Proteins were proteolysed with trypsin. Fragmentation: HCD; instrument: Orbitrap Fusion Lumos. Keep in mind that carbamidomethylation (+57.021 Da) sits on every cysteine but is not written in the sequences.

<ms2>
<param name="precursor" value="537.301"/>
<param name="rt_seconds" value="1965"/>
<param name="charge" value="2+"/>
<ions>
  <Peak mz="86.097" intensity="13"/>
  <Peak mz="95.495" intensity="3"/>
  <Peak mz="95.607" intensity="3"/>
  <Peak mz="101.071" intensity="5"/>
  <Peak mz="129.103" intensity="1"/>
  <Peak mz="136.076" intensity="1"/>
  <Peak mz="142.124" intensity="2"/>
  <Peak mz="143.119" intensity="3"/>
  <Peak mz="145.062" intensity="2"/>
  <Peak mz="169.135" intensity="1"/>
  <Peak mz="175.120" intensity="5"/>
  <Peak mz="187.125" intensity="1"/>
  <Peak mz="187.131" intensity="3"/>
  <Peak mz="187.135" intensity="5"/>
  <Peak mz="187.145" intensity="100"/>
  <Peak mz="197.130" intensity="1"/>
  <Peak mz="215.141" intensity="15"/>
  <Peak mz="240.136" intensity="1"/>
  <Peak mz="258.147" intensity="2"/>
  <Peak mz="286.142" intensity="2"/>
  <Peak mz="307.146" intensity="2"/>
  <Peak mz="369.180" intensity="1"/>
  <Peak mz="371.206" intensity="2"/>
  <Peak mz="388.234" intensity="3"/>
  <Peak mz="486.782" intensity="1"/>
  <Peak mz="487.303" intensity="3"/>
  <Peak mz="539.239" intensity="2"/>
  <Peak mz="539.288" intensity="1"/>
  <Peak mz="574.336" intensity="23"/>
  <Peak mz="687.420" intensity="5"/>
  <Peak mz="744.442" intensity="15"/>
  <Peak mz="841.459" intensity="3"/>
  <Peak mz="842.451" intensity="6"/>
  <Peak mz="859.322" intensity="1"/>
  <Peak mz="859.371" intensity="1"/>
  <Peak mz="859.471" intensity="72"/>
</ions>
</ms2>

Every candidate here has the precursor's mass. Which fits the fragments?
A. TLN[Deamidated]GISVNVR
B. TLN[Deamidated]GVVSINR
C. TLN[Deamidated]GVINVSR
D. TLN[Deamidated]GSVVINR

A. How many b and y ions match? 9 for A, 6 for B, 6 for C and 6 for D.

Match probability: 0.99
Peak identities: 175.120 [y1]; 388.234 [y3]; 487.303 [y4]; 574.336 [y5]; 687.420 [y6]; 744.442 [y7]; 859.471 [y8]; 486.782 [y9²⁺]; 215.141 [b2]; 371.206 [y3-NH3]; 841.459 [y8-H2O]; 842.451 [y8-NH3]; 197.130 [b2-H2O]; 369.180 [b4-H2O]; 187.145 [a2]; 240.136 [internal GIS-H2O]; 258.147 [internal GIS]; 286.142 [internal LN[Deamidated]G]; 86.097 [L/I immonium]